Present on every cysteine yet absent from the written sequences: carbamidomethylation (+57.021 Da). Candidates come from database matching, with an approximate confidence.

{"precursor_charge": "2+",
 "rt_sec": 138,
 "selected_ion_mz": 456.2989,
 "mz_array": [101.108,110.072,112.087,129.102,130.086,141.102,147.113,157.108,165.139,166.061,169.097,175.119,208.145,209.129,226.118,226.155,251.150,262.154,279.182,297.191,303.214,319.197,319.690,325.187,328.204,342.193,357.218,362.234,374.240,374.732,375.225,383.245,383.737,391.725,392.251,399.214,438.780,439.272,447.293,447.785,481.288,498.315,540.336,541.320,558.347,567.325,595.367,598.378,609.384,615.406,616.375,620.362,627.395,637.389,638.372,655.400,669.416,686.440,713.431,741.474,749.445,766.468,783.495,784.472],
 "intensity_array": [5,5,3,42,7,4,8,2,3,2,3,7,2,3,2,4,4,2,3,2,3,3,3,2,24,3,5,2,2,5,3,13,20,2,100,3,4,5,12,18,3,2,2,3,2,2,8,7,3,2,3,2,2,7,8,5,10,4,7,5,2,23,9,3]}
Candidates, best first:
#1 KPAGVRRK | secure, 99%
PTMs: none
Chemical formula: C39H74N16O9
Monoisotopic mass: 910.5825 Da
Precursor mass error: +0.9 ppm
Matched intensity: 70%
Bond coverage: 5 of 7
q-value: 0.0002
Source protein: Histone H1.2 (H1-2, P15864)
Organism: Mus musculus
Observed mass: 910.583 Da
Ion assignments: 147.113 = y1 | 303.214 = y2 | 615.406 = y5 | 686.440 = y6 | 783.495 = y7 | 392.251 = y7²⁺ | 226.155 = b2 | 297.191 = b3 | 609.384 = b6 | 383.245 = b7²⁺ | 129.102 = y1-H2O | 130.086 = y1-NH3 | 598.378 = y5-NH3 | 669.416 = y6-NH3 | 766.468 = y7-NH3 | 383.737 = y7-NH3²⁺ | 208.145 = b2-H2O | 209.129 = b2-NH3 | 279.182 = b3-H2O | 169.097 = b4-NH3²⁺ | 374.240 = b7-H2O²⁺ | 374.732 = b7-NH3²⁺ | 101.108 = a1 | 447.293 = p-H2O²⁺ | 447.785 = p-NH3²⁺ | 226.118 = internal PAG | 325.187 = internal PAGV | 481.288 = internal PAGVR | 637.389 = internal PAGVRR | 112.087 = immonium R-NH3

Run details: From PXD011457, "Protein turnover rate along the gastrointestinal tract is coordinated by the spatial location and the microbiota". The material is from Mus musculus. Experimental condition: fraction: SAX fraction pH 11. Proteins were cut into peptides with trypsin. Fragmentation = HCD.